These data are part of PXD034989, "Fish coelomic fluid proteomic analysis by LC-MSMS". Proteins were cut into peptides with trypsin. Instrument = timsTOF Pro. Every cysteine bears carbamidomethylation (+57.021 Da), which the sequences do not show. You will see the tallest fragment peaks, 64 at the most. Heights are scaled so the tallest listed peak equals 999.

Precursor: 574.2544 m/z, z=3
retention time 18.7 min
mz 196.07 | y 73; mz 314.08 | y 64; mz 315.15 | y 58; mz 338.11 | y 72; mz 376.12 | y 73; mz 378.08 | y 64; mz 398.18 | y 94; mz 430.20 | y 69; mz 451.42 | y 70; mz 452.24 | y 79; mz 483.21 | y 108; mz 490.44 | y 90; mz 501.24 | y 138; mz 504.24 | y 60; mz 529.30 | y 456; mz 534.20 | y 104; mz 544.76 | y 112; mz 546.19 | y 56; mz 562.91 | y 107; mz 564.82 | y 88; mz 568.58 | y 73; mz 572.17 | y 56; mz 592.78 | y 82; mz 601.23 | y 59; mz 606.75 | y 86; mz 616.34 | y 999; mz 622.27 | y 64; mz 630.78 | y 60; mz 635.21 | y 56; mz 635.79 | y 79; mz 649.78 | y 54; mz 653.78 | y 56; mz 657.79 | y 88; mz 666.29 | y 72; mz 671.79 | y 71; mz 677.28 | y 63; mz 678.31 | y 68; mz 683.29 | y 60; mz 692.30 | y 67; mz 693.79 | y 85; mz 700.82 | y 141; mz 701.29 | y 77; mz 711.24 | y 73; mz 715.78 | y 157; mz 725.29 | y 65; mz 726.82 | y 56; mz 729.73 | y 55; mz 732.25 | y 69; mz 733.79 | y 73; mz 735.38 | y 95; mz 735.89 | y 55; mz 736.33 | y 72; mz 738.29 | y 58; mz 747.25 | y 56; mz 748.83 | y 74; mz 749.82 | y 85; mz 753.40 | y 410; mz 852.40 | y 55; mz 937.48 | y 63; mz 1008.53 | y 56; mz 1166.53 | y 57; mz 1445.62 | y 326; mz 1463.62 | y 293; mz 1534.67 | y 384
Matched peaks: 529.30 y5; 616.34 y6; 753.40 y7; 501.24 y9++; 544.76 y10++; 1463.62 y13; 1534.67 y14; 738.29 b13++; 735.38 y7-H2O; 666.29 y12-H2O++; 1445.62 y13-H2O; 568.58 precursor-NH3+++; 376.12 int(NTC)
Interpretation: WANTCSM(+15.99)THSPVSAR
Estimated probability: 0.99
PTMs: oxidation on M7
Chemical formula: C70H109N23O24S2
Mass error: -2.5 ppm
Matched intensity: 48%
Backbone bonds with an ion: 8 of 14
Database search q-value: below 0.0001
Source protein: Cysteine-rich venom protein-like (LOC116066463, A0A8C9WVQ1)
Residues the ladder does not order: N3-C5, M7-T8, P11-S13, A14-R15